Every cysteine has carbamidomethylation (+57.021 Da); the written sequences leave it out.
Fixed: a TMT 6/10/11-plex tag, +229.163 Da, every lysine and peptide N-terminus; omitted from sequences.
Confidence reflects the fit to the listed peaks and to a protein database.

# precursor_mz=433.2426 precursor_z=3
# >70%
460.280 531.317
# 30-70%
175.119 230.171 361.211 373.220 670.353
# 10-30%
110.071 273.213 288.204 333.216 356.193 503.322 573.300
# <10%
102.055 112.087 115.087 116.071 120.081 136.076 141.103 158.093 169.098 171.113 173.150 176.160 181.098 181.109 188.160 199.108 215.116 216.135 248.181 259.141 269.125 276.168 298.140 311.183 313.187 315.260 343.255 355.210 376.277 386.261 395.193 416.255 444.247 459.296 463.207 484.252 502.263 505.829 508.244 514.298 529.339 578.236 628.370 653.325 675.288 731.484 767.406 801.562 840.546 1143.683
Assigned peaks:
175.119: y1
276.168: y2
373.220: y3
502.263: y4
573.300: y5
670.353: y6
767.406: y7
361.211: b1
460.280: b2
531.317: b3
628.370: b4
158.093: y1-NH3
259.141: y2-NH3
355.210: y3-H2O
356.193: y3-NH3
484.252: y4-H2O
653.325: y6-NH3
333.216: a1
503.322: a3
141.103: internal AP-CO
169.098: internal AP
171.113: internal VA
181.098: internal PT-H2O
199.108: internal PT
298.140: internal PAE
395.193: internal PPAE
102.055: E immonium
112.087: R-NH3 immonium
230.171: intact tag
Ranked matches:
1) MVAPPAEPTR [0.99]
Formula: C54[13C]4H97N14[15N]O16S
Calculated mass: 1296.7063 Da
Error: -0.3 ppm
Share of listed intensity explained: 76%
Precursor neutral mass: 1296.706 Da

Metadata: The sample is from Homo sapiens. Peptides were generated by digestion with trypsin. Acquired on Q Exactive HF-X. Fragments with a clear isotope pattern were recalculated as singly charged ions.